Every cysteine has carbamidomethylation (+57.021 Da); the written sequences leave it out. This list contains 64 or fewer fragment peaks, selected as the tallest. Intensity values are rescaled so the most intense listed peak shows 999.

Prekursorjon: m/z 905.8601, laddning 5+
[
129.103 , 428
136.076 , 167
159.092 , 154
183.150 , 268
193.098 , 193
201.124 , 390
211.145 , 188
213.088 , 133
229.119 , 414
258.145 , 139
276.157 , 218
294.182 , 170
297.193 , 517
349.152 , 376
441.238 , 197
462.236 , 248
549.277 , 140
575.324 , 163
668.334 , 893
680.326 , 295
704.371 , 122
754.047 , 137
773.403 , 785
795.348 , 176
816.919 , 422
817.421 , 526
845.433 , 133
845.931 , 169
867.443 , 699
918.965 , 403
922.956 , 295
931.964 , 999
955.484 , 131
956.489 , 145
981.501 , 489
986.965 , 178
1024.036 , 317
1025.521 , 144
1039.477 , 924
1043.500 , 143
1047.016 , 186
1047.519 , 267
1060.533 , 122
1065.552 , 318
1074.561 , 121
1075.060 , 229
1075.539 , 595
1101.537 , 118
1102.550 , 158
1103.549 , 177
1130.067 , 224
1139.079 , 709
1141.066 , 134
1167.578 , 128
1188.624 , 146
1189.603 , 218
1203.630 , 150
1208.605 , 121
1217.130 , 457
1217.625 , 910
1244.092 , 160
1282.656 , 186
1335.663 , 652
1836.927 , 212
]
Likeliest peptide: GYQLLEEEKIVSHYFPLTEVGMVETSPLPAKPFN[+0.9840]QFEEK
Posterior probability: 95%
Chemical formula: C209H314N46O64S
Calculated monoisotopic mass: 4524.2451 Da
Backbone bonds with an ion: 23 of 38
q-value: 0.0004
Order taken from the database: G1-Q3, E7-I10, V11-Y14, P16-L17, P27-L28, P29-A30, P32-F33, Q35-E37, E38-K39
Explained peaks: [(276.157, "y2"), (680.326, "y5"), (795.348, "y6"), (1039.477, "y8"), (1167.578, "y9"), (1335.663, "y11"), (668.334, "y11^2+"), (773.403, "y13^2+"), (816.919, "y14^2+"), (867.443, "y15^2+"), (931.964, "y16^2+"), (981.501, "y17^2+"), (1047.016, "y18^2+"), (1075.539, "y19^2+"), (349.152, "b3"), (462.236, "b4"), (575.324, "b5"), (704.371, "b6"), (1203.630, "b10"), (845.433, "b14^2+"), (1836.927, "b15"), (918.965, "b15^2+"), (1024.036, "b17^2+"), (1074.561, "b18^2+"), (1139.079, "b19^2+"), (1188.624, "b20^2+"), (1217.130, "b21^2+"), (1282.656, "b22^2+"), (129.103, "y1-H2O"), (258.145, "y2-H2O"), (922.956, "y16-H2O^2+"), (1065.552, "b18-H2O^2+"), (1130.067, "b19-H2O^2+"), (1208.605, "b21-NH3^2+"), (193.098, "a2"), (183.150, "internal PL-CO"), (201.124, "internal EV-CO"), (211.145, "internal PL"), (229.119, "internal EV"), (297.193, "internal PAK"), (441.238, "internal PLTE"), (136.076, "Imm-Y"), (817.421, "y14^2+ isotope"), (845.931, "b14^2+ isotope"), (1047.519, "y18^2+ isotope"), (1075.060, "b18^2+ isotope"), (1217.625, "b21^2+ isotope")]

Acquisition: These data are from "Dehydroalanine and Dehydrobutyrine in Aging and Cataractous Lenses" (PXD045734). The sample analysed here came from Homo sapiens. Sample conditions: material: lens fiber cells; extract: urea-insoluble fraction; lens region: outer nucleus. The peptides result from digestion with trypsin. MS/MS on Q Exactive, fragmentation by HCD.